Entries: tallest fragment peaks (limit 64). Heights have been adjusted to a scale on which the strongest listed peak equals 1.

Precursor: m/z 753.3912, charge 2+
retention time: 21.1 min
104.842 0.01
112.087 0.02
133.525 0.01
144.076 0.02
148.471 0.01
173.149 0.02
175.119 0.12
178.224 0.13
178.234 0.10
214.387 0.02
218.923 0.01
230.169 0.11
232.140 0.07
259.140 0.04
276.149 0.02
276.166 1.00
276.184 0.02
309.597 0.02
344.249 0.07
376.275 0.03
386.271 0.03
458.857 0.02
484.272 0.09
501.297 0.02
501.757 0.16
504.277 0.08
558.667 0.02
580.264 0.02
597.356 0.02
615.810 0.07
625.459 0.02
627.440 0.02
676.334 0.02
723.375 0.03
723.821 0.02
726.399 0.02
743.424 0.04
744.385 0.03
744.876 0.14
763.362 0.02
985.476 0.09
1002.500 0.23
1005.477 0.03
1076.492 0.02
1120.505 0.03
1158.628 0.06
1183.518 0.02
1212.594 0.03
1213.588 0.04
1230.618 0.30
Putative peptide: (+229.16)-RDLEGSDIDTR
Probability: 99%
Chemical formula: C58[13C]4H105N18[15N]O24
Precursor error: -0.4 ppm
Matched intensity: 77%
Bond coverage: 6 of 10
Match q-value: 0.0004
Protein match: Exportin-2 (Cse1l, A0ABK0L107)
Position in protein: 372-382
Organism: Rattus norvegicus
Measured neutral mass: 1504.768 Da
Order taken from the database: L3-E4, G5-D7, I8-D9
Peaks accounted for: 276.166: y2 | 1230.618: b9 | 1002.500: b7 | 501.757: b7++ | 744.876: parent-NH3++ | 175.119: y1 | 230.169: whole tag | 484.272: b2-NH3 | 985.476: b7-NH3 | 504.277: y4 | 615.810: b9++ | 1213.588: b9-NH3 | 743.424: b4 | 259.140: y2-NH3 | 386.271: b1 | 1212.594: b9-H2O | 744.385: parent-H2O++ | 1120.505: y10 | 1005.477: y9 | 597.356: b3-NH3 | 501.297: b2 | 763.362: y7 | 726.399: b4-NH3 | 112.087: imm R-NH3

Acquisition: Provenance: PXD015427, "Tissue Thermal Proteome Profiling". The analysed material came from Rattus norvegicus. Digest: trypsin. Spectra were recorded on Q Exactive using HCD fragmentation.